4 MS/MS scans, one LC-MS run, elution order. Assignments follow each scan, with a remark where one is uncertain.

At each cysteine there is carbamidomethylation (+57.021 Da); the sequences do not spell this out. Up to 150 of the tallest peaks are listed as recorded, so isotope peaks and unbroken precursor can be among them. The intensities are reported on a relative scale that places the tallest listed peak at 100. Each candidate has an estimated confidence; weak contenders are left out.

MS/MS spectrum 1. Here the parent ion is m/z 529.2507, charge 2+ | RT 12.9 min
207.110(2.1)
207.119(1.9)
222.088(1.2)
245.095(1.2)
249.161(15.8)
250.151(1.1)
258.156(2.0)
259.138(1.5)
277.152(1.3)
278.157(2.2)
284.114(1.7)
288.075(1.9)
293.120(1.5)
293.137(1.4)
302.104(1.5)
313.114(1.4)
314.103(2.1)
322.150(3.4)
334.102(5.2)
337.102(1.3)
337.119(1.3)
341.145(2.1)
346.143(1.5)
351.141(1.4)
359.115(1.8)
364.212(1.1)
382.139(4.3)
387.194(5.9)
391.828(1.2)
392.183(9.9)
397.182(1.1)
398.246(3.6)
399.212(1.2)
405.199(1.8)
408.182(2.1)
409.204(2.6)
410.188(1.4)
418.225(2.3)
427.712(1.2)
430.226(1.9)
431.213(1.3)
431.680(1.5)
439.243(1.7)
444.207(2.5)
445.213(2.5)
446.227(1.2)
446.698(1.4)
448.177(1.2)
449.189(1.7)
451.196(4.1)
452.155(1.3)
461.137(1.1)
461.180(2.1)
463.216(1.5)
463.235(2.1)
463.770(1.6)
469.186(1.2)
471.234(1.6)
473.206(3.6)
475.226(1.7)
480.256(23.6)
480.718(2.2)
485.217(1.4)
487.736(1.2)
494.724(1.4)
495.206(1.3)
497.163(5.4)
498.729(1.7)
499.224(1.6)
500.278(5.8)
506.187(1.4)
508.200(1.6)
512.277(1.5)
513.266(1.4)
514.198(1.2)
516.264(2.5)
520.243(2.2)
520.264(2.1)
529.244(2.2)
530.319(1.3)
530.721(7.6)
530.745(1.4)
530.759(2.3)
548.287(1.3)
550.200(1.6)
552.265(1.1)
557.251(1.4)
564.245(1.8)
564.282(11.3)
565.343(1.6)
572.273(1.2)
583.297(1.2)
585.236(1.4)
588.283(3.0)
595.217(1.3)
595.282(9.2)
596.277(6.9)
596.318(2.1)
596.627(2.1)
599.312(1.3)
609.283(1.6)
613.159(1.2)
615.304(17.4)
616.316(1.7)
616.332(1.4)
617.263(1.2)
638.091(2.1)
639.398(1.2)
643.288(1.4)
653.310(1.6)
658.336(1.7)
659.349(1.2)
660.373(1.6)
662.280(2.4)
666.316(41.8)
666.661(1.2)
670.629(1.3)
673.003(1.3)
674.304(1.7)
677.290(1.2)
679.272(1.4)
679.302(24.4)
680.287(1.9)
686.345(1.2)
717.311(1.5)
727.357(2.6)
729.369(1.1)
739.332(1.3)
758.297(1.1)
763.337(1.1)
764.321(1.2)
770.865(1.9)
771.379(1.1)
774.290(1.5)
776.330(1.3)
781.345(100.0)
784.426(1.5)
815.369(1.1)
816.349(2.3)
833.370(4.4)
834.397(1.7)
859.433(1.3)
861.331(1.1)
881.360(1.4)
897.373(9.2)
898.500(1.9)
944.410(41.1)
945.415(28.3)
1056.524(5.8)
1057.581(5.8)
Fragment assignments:
y4	480.256
y5	595.282
y6	666.316
y7	781.345
y8	944.410
b2	277.152
b3	392.183
b4	463.216
y2-H2O	258.156
y2-NH3	259.138
y7-H2O	763.337
b7-H2O	764.321
a2	249.161
precursor-H2O++	520.243
y8 isotope	945.415
Assignment: LYDAN(+0.98)GFTR [60%]; else another sequence or form [40%]

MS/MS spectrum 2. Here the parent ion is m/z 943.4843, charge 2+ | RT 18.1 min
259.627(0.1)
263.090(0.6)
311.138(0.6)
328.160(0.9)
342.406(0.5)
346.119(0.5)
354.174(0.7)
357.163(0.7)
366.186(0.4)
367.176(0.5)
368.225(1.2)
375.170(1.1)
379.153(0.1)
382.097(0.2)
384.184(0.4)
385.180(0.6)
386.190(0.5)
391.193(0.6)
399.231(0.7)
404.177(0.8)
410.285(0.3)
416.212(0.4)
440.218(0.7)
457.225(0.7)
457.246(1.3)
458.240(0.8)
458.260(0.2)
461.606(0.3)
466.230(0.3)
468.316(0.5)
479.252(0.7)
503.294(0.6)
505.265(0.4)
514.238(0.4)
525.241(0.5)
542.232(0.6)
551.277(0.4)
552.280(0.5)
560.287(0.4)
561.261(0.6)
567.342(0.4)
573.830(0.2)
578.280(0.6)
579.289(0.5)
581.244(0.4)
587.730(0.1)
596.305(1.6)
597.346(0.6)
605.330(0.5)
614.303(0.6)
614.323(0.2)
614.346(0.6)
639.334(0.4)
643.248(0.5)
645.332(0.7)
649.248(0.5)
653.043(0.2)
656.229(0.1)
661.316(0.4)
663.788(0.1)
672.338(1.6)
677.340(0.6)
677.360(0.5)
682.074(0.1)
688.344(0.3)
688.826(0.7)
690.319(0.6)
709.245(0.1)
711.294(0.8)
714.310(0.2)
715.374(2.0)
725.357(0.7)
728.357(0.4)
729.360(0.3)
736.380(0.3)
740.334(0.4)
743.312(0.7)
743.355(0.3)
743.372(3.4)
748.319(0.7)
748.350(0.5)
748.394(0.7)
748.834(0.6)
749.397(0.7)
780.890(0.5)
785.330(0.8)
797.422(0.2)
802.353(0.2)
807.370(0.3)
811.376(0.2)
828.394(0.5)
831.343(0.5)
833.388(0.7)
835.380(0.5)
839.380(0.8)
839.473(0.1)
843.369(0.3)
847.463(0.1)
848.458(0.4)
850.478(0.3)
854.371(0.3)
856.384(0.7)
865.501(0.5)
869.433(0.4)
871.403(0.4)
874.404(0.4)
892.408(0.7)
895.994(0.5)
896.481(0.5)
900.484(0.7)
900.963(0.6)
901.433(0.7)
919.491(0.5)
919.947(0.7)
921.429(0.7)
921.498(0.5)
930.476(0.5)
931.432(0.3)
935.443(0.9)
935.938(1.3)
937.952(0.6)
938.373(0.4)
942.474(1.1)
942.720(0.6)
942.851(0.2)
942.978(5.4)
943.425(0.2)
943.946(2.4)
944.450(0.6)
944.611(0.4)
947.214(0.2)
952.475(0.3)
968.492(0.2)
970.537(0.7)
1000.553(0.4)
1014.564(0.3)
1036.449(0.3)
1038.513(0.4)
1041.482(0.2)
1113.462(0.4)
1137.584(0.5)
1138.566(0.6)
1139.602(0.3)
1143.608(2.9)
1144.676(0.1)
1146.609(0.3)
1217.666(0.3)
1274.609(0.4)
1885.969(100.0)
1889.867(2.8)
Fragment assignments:
y6	578.280
y7	677.360
y8	748.394
y9	847.463
y12	1143.608
b6	672.338
b7	743.372
b9	968.492
b11	1138.566
y6-H2O	560.287
y6-NH3	561.261
y10-H2O	900.484
b7-H2O	725.357
b12-H2O++	596.305
a7	715.374
precursor	1885.969
y8 isotope	749.397
Assignment: KN(-17.03)GLEFAPQAVAVTGTGSR [35%]; else another sequence or form [65%]

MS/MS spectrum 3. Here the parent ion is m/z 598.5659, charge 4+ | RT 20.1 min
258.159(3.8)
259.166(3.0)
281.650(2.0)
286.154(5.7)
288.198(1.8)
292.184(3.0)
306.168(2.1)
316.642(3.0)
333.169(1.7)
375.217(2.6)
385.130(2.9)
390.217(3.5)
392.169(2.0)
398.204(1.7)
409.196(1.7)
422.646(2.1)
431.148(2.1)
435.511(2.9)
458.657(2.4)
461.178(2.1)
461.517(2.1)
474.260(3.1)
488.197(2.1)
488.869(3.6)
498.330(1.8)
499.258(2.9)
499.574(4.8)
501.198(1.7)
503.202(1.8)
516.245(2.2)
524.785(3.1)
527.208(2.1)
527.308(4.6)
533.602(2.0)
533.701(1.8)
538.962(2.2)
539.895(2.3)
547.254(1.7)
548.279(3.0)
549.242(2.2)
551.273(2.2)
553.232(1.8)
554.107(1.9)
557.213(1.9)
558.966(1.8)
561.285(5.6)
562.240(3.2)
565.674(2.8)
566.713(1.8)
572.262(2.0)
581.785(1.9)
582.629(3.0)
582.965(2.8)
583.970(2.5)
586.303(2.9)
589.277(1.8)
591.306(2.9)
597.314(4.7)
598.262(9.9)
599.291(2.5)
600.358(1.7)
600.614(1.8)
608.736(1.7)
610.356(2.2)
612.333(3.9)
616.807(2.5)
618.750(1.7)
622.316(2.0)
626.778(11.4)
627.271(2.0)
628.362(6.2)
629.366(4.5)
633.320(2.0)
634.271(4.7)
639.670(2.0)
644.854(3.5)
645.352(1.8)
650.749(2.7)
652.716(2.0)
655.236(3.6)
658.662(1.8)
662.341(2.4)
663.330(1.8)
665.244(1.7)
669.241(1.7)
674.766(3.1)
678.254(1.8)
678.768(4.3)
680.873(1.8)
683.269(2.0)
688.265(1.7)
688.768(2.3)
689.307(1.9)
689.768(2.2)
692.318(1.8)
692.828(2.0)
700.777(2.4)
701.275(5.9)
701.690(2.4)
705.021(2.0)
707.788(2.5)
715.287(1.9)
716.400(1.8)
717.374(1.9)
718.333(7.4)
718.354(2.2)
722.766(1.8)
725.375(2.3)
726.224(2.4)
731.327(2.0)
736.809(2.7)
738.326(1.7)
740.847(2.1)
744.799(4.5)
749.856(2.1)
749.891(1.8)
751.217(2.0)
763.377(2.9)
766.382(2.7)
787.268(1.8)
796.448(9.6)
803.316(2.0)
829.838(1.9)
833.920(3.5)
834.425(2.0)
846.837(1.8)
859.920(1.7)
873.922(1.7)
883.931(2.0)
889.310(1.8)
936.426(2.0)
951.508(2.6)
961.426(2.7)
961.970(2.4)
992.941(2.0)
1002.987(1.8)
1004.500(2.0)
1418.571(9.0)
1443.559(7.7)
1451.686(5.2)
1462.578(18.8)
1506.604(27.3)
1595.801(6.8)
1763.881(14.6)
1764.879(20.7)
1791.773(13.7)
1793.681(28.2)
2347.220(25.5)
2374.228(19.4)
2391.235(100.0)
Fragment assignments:
y5	474.260
y7	718.333
y13++	692.318
y14+++	499.574
y15	1595.801
y16++	833.920
y17	1763.881
y18+++	622.316
b5	527.308
b6	628.362
b8	796.448
b12++	644.854
b20+++	701.690
b21+++	725.375
y12-H2O++	626.778
y12-NH3++	627.271
y17-NH3++	873.922
b6-H2O	610.356
b6-NH3++	306.168
b8-NH3++	390.217
precursor	2391.235
b6 isotope	629.366
b12++ isotope	645.352
y16++ isotope	834.425
y17 isotope	1764.879
Assignment: KLVEGTPAVILEAVSKDEANAAK with a calcium ion in place of two protons (+37.947 Da); the site is not settled [40%]; else another sequence or form [60%]

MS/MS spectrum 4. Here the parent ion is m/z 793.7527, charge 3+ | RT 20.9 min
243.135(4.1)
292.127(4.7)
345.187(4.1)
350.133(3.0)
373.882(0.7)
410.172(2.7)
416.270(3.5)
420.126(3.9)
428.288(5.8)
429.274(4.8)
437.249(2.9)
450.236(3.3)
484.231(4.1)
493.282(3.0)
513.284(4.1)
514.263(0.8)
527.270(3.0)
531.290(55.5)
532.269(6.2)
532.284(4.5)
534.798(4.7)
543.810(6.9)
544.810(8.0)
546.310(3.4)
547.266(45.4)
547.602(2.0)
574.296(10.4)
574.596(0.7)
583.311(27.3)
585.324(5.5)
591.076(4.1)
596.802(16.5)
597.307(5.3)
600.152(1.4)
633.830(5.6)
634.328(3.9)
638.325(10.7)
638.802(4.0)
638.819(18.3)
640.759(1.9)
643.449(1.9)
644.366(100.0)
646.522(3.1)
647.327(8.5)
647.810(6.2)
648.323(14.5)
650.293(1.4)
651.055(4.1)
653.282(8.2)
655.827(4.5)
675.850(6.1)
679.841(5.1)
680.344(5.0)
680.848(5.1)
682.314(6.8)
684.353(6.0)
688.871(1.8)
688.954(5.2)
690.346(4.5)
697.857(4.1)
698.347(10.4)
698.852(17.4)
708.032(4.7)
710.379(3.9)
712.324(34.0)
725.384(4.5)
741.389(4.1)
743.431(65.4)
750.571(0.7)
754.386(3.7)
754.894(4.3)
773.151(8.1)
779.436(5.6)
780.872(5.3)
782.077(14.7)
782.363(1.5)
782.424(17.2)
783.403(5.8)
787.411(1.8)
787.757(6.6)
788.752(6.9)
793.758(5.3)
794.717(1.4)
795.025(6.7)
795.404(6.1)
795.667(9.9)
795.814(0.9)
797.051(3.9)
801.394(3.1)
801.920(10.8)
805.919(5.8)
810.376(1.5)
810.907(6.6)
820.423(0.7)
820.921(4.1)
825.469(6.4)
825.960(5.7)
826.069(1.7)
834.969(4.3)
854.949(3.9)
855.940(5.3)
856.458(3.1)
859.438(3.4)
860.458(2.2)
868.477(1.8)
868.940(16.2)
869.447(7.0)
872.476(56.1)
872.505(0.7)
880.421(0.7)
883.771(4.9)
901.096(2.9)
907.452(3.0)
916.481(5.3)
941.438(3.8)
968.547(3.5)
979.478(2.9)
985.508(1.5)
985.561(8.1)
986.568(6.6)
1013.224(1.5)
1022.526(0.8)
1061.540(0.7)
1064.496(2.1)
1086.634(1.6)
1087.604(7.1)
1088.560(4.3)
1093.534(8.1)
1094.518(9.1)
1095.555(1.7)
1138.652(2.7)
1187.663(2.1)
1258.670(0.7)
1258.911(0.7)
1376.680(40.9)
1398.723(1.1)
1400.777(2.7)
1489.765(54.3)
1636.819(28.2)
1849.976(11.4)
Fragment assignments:
y4	416.270
y5	531.290
y6	644.366
y7	743.431
y8	872.476
y9	985.561
y9++	493.282
y10++	543.810
y11	1187.663
y13	1400.777
y20++	1061.540
b6	712.324
b8	880.421
b9	979.478
b10	1093.534
b10++	547.266
b11++	596.802
b12++	647.327
b13++	697.857
b14++	754.386
b15	1636.819
y5-NH3	514.263
y9-NH3	968.547
y10-H2O++	534.798
y11-H2O++	585.324
y16-H2O++	825.469
y16-NH3++	825.960
b12-H2O++	638.325
b12-NH3++	638.819
b13-H2O	1376.680
b14-H2O	1489.765
b16-H2O++	859.438
b17-NH3++	916.481
precursor-H2O+++	787.757
internal GYA	292.127
internal EGY	350.133
b11++ isotope	597.307
b14++ isotope	754.894
y9 isotope	986.568
Assignment: KEGYAYPAVNVTTIEVIN(+0.98)GALR [95%]
Bonds covered: 13 of 21; Taxon: Akkermansia muciniphila; Order not fixed by the main ion series: K1-E2, G3-Y6, P7-A8, G19-R22

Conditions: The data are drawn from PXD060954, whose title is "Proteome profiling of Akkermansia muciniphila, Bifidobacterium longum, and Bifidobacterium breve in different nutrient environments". In terms of species, the sample is from Akkermansia muciniphila ATCC BAA-835. Cell pellets lysed in 8 M urea, reduced, FASP alkylation and trypsin digestion, C18 ZipTip desalting; nanoElute C18 (25 cm Aurora) separation on a timsTOF Pro in positive DDA-PASEF mode; spectral counting (NSAF) quantification. Experimental condition: strain: ATCC BAA-835; treatment: monoculture; medium: BHI base medium; material: cell pellet; time: 24 h. The enzyme used for digestion was trypsin. Source instrument: timsTOF Pro.